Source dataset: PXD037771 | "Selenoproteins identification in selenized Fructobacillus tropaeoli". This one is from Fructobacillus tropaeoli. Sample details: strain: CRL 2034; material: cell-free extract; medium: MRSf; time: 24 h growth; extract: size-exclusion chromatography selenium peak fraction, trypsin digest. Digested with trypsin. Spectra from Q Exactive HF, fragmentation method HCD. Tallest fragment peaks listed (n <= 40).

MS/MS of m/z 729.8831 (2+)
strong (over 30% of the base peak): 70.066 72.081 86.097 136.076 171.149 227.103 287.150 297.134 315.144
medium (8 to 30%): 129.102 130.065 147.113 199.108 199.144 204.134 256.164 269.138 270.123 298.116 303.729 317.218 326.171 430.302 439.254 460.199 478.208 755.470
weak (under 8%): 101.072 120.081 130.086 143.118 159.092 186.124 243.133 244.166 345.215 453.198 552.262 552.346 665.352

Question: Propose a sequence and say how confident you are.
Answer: QWYPEPEVLLGK
Match probability: 0.99

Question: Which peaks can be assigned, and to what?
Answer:
ion	m/z
Imm-P	70.07
Imm-V	72.08
Imm-L/I	86.10
a1	101.07
y1-H2O	129.10
y1-NH3	130.09
Imm-Y	136.08
y1	147.11
Imm-W	159.09
y2-H2O	186.12
int. PE-CO	199.11
y2	204.13
int. PE	227.10
a2	287.15
b2-H2O	297.13
b2-NH3	298.12
b2	315.14
y3	317.22
int. PEV	326.17
y4	430.30
int. PEVL	439.25
int. PEPE	453.20
b3-H2O	460.20
b3	478.21
int. PEPEV	552.26
int. PEPEVL	665.35
y7	755.47

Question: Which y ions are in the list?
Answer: y1, y2, y3, y4 and y7.

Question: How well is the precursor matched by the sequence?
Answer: A theoretical m/z of 729.8850 puts the error at -2.6 ppm.

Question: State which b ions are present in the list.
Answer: b2 and b3.